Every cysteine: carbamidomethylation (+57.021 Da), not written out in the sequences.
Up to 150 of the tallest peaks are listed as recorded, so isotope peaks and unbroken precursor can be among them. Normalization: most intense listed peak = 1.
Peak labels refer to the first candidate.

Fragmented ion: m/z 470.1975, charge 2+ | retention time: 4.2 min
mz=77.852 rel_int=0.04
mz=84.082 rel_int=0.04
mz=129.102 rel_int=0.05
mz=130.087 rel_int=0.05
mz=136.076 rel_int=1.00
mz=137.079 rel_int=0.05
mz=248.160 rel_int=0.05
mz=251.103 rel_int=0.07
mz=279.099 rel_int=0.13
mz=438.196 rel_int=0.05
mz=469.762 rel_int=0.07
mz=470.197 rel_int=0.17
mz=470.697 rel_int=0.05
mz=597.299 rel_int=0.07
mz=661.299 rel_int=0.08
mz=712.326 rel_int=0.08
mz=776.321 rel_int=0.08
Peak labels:
248.160,y2
661.299,y5
776.321,y6
279.099,b2
129.102,y1-18
130.087,y1-17
597.299,y5-64
712.326,y6-64
251.103,a2
438.196,parent-64^2+
470.197,parent^2+
84.082,K-17 immonium
136.076,Y immonium
137.079,Y immonium M+1
470.697,parent^2+ M+1
Candidates, best first: {"YDM(ox)EHTK": 0.99}
Mods: oxidation on M3; Formula: C39H58N10O15S; Calculated monoisotopic mass: 938.3804 Da; Precursor mass error: +0.1 ppm; Bonds covered: 3 of 6; Taxon: Nasonia vitripennis; Neutral mass: 938.380 Da; Stretches of unproven order: M3-H5, T6-K7

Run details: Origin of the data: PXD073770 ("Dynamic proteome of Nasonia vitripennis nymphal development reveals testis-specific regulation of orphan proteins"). Organism: Nasonia vitripennis. The digest was prepared with trypsin. MS instrument: Q Exactive HF.